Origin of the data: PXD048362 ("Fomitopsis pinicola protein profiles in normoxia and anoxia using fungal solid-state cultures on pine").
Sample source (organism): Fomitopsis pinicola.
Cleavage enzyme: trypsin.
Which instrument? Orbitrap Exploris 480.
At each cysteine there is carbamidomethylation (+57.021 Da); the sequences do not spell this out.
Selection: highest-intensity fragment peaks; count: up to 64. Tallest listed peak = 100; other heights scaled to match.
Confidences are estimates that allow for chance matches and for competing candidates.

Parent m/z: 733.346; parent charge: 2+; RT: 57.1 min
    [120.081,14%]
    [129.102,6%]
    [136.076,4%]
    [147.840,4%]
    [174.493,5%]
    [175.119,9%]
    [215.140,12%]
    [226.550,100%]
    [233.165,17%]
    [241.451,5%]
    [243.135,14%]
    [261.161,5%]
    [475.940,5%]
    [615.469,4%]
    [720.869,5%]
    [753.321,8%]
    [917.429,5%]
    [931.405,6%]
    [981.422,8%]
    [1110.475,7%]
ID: ELIEDLESM(ox)SQR 90%
Monoisotopic mass: 1464.6766 Da
Neutral mass: 1464.677 Da
Fragment ions: 175.119: y1, 753.321: y6, 1110.475: y9, 243.135: b2, 917.429: y8-CH4SO, 215.140: a2